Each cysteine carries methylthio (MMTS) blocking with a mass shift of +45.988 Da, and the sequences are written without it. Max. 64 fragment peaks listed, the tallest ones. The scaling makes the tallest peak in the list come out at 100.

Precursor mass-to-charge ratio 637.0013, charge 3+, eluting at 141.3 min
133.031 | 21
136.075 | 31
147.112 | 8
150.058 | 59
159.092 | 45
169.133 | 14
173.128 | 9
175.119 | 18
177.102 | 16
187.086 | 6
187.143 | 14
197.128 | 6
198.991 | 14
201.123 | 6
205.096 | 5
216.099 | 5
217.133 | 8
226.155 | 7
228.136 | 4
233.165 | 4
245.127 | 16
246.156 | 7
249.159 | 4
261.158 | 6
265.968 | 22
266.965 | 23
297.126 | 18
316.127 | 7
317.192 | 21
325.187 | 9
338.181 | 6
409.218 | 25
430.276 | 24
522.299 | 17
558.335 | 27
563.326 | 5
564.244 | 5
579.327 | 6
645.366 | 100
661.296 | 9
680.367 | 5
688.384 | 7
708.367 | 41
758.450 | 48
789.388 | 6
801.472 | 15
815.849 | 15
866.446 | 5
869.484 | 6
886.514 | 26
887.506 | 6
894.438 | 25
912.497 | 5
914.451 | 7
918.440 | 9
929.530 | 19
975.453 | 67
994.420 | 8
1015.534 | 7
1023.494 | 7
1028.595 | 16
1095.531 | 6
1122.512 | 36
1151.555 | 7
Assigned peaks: immonium W 159.092 | a2 173.128 | y1 175.119 | b2 201.123 | SQ internal 216.099 | y2 246.156 | EW internal 316.127 | y3 317.192 | b3 338.181 | b4 409.218 | y4 430.276 | b5 522.299 | y5 558.335 | b6 579.327 | y6 645.366 | a7 680.367 | b7 708.367 | y7 758.450 | a8 866.446 | y8-NH3 869.484 | y8 886.514 | b8 894.438 | b9 1023.494 | b10 1151.555
Leading candidate: SLHALGEWEQLSQLAAR (0.99)
Chemical formula: C84H133N25O26
Precursor mass error: -1.7 ppm
Share of listed intensity explained: 47%
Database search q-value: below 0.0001
From protein: Serine/threonine-protein kinase TOR1 (TOR1, P35169)
Position in protein: 1431-1447
Measured neutral mass: 1907.982 Da
Order taken from the database: S1-L2

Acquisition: Origin (species): Saccharomyces cerevisiae. The sample: material: whole cell lysate, affinity pulldown eluate; medium: YPD; time: mid-exponential phase. Protein cleavage by trypsin. Run on Q Exactive.